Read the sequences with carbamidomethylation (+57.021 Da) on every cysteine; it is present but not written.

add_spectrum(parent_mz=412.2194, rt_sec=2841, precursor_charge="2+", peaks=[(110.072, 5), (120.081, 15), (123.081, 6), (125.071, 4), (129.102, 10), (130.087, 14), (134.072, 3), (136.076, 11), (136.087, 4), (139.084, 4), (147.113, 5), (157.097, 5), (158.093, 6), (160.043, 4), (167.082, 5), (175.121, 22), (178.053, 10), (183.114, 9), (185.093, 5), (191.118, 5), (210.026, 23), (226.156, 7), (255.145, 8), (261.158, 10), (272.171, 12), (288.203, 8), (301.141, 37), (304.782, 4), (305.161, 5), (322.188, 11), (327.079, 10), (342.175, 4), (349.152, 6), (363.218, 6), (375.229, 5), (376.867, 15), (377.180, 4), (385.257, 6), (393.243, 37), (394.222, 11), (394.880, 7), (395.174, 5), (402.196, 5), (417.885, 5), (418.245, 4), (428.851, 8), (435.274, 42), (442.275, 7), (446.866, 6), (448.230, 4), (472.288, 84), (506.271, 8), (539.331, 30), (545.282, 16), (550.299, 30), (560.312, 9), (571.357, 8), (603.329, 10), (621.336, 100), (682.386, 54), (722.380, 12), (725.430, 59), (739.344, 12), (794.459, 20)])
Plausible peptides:
1. TTADLFR (0.99)
Intensity explained: 28%; From protein: Mitochondrial proton/calcium exchanger protein (CHLRE_15g639150v5, A0A2K3CWS2); Organism: Chlamydomonas reinhardtii; Order not fixed by the main ion series: none
Ion assignments: 175.121 = y1, 322.188 = y2, 435.274 = y3, 550.299 = y4, 621.336 = y5, 722.380 = y6, 158.093 = y1-17, 305.161 = y2-17, 418.245 = y3-17, 603.329 = y5-18, 185.093 = b2-18, 120.081 = immonium F

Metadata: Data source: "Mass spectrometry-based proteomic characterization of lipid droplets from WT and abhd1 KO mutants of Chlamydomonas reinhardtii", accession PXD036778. In terms of species, the sample is from Chlamydomonas reinhardtii. Lipid droplets were isolated from nitrogen-starved Chlamydomonas reinhardtii wild type and two abhd1 insertional knockout mutants. Label-free proteomics compares the LD protein composition between the mutants and wild type, with three replicates each. Sample conditions: material: isolated lipid droplets; treatment: nitrogen starvation; genotype: abhd1-2 knockout. For digestion, trypsin was used. Run on Q Exactive HF.